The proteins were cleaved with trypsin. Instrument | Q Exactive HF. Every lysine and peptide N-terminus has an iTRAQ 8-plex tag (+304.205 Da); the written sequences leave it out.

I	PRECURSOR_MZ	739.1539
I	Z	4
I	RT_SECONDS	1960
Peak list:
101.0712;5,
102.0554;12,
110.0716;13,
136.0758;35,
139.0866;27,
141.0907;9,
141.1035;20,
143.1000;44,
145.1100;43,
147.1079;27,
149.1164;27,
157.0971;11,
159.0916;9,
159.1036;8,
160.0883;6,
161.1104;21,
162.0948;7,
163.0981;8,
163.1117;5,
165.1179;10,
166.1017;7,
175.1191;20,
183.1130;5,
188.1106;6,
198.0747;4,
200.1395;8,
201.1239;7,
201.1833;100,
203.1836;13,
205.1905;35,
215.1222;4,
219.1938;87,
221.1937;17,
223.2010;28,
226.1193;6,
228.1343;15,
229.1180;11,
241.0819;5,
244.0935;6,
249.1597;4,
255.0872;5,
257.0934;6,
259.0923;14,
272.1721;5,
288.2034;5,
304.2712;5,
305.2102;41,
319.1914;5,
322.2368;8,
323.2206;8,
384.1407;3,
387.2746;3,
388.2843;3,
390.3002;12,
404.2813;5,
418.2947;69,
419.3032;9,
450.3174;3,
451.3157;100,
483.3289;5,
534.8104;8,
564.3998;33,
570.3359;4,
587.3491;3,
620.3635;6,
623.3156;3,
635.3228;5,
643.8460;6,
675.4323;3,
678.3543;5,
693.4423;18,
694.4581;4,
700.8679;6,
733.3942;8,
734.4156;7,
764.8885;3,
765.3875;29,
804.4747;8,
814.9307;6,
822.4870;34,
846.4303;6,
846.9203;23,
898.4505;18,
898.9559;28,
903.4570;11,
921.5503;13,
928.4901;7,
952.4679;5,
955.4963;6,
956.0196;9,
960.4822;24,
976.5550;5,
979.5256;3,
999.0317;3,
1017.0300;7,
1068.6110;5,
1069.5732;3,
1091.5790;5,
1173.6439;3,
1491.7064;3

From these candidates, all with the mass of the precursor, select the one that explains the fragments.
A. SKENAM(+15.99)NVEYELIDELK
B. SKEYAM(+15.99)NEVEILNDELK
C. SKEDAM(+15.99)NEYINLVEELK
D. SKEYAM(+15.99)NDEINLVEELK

Which one? C, SKEDAM(+15.99)NEYINLVEELK. Matched b and y ions by option: 6 for A, 4 for B, 15 for C and 9 for D.

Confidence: secure, 99%
Ion assignments: 102.0554 Imm-E; 136.0758 Imm-Y; 305.2102 whole tag; 451.3157 y1; 534.8104 b4 2+; 564.3998 y2; 570.3359 b5 2+; 635.3228 b6-NH3 2+; 643.8460 b6 2+; 675.4323 y3-H2O; 693.4423 y3; 700.8679 b7 2+; 765.3875 b8 2+; 804.4747 y4-H2O; 822.4870 y4; 846.9203 b9 2+; 903.4570 b10 2+; 921.5503 y5; 960.4822 b11 2+; 1017.0300 b12 2+; 1068.6110 b4